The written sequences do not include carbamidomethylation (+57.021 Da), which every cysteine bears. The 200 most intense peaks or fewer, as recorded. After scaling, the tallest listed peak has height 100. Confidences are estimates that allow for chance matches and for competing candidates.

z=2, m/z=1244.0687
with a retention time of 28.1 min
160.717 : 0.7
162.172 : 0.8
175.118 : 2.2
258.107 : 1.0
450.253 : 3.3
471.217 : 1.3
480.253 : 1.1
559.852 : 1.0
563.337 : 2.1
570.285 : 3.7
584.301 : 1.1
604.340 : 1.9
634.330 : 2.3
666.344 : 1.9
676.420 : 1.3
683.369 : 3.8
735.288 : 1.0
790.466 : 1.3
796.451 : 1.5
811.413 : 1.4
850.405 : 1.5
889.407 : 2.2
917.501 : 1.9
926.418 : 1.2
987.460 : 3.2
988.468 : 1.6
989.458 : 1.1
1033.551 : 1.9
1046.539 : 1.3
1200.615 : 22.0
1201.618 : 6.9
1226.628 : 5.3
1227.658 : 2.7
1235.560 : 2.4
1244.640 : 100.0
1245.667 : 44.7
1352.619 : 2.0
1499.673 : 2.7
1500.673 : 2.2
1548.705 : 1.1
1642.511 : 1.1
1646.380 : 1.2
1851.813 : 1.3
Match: TSSFLTHDVFNNHHSESQLMR
Probability correct: 90%
Modified residues: none
Elemental formula: C106H159N33O35S
Precursor mass error: -6.8 ppm
Bond coverage: 7 of 20
Source protein: Glycine dehydrogenase (decarboxylating) (gcvP, A5FMT0)
Protein positions: 462-482
Interpreted peaks: 175.118 -> y1, 258.107 -> b3-18, 634.330 -> y5, 850.405 -> y7, 889.407 -> b8, 987.460 -> y8, 988.468 -> y8 M+1, 1235.560 -> parent-17^2, 1352.619 -> y11, 1499.673 -> y12, 1500.673 -> y12 M+1

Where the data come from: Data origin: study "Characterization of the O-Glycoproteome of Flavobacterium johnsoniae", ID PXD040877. The sample was prepared from Flavobacterium johnsoniae UW101. Conditions of this sample: strain: UW101; material: soluble fraction; extract: SDS-PAGE gel bands, trypsin digest. Digestion: trypsin. Mass spectrometer used: Orbitrap Fusion Lumos.